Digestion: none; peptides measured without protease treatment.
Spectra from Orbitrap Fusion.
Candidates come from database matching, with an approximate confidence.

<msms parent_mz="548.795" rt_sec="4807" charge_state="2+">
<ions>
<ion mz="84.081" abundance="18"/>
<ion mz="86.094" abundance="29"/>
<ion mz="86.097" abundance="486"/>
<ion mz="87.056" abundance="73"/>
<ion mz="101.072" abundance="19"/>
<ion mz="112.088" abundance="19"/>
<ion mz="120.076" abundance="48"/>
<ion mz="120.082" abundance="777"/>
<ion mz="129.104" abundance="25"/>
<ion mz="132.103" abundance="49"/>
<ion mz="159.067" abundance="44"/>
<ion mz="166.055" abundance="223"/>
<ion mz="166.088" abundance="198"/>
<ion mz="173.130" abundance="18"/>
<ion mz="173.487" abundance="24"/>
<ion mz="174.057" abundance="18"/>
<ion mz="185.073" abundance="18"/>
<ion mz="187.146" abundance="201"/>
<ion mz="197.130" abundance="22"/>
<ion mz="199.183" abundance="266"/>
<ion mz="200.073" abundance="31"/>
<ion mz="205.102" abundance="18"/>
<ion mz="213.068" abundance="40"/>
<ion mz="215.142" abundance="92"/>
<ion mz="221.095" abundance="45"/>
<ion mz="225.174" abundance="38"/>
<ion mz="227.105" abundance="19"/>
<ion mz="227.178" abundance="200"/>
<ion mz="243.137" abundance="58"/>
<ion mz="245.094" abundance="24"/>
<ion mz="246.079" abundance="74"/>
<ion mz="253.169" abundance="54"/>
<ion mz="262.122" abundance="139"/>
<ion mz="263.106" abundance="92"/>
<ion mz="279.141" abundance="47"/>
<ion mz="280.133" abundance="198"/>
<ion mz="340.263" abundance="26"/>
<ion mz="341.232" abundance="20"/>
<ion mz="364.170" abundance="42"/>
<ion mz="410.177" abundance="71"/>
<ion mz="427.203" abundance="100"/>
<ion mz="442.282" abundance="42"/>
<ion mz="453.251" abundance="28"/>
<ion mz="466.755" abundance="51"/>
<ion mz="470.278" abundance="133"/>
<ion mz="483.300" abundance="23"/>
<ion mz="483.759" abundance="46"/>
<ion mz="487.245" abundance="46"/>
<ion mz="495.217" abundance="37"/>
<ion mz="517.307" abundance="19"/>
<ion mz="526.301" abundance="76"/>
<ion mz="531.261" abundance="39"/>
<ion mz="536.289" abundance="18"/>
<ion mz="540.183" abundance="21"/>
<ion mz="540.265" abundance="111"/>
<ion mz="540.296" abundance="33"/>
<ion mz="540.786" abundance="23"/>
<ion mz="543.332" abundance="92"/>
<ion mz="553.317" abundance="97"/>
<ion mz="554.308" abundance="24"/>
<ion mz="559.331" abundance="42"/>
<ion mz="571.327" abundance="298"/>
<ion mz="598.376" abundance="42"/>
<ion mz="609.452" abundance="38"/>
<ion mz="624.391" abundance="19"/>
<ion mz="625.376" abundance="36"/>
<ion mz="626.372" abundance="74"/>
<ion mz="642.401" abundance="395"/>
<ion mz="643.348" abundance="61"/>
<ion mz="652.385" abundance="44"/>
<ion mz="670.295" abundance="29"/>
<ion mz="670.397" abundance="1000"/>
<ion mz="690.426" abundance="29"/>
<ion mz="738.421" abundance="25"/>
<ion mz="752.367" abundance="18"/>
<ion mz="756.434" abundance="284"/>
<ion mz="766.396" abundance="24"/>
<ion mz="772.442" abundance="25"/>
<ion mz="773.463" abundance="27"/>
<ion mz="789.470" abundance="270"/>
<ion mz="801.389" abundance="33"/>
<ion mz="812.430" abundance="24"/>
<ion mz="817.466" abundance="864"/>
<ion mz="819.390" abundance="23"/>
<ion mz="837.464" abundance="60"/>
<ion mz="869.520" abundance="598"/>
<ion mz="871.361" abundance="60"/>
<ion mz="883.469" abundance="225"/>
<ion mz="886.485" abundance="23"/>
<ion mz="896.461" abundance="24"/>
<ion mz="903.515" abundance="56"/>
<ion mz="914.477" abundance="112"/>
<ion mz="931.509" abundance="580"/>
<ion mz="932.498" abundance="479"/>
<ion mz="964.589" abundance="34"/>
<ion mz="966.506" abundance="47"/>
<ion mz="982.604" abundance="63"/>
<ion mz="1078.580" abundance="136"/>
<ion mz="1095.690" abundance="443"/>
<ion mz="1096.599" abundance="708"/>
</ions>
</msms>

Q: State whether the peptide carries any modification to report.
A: No, none to report.

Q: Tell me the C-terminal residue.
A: Phenylalanine (F)

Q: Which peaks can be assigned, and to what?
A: y1+ +F 166.088 | y2+ +N 280.133 | y3+ +F 427.203 | b3+ +RLA 341.232 | b4+ +E 470.278 | b5+ +T 571.327 | b6+ +V 670.397 | b7+ +F 817.466 | b8+ +N 931.509 | y2-H2O+ 262.122 | y2-NH3+ 263.106 | y3-NH3+ 410.177 | b2-NH3+ 253.169 | b4-NH3+ 453.251 | b5-H2O+ 553.317 | b6-H2O+ 652.385 | b8-NH3+ 914.477 | a4+ 442.282 | a5+ 543.332 | a6+ 642.401 | a7+ 789.470 | a8+ 903.515 | precursor+ 1096.599 | imm(L/I) 86.097 | imm(N) 87.056 | imm(R-NH3) 112.088 | imm(F) 120.082

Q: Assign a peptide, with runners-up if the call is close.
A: RLAETVFNF - 99%
Another precursor seems to contribute: LLILRPEEL (2+), giving y1+ 132.103 | b2+ 227.178 | b3+ 340.263 | y4+ 487.245 | b5+ 609.452 | y5+ 643.348 | y6+ 756.434 | y7+ 869.520 | b8+ 964.589 | y8+ 982.604